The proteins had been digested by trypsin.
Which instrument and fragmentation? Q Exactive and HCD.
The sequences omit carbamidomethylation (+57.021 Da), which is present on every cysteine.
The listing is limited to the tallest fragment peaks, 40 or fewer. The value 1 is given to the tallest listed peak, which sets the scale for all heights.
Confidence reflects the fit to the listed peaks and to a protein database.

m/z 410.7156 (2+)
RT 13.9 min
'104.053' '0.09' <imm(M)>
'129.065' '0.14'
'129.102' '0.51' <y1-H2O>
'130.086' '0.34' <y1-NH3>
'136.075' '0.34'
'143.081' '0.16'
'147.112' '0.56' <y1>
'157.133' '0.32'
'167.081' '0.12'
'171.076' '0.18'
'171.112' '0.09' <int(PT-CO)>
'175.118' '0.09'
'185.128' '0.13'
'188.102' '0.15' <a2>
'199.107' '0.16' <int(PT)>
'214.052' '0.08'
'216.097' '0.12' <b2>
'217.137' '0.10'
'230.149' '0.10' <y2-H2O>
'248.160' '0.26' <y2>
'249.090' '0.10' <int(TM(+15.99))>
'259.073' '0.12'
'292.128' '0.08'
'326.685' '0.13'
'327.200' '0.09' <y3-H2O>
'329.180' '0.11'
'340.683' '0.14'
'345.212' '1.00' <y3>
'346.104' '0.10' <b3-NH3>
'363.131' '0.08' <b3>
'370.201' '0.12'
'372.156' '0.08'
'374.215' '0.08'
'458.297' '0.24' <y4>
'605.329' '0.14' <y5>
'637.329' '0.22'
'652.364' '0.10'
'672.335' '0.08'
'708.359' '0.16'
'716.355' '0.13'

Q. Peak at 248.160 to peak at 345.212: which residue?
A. The gap amounts to 97.052; the matching residue is proline (P) at residue mass 97.053.

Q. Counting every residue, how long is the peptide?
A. Residue count: 7.

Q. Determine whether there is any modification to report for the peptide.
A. Yes. On the peptide: oxidation on M3.

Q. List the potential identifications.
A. NTM(+15.99)IPTK
Assignment confidence: confident, 99%

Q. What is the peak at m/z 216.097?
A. m/z 216.097 corresponds to b2, i.e. the first 2 residues (NT), charge 1+.

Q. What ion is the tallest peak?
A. At m/z 345.212 the ion is y3, which denotes the last 3 residues (PTK), charge 1+.

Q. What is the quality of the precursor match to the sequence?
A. +0.7 ppm, based on a calculated m/z of 410.7153.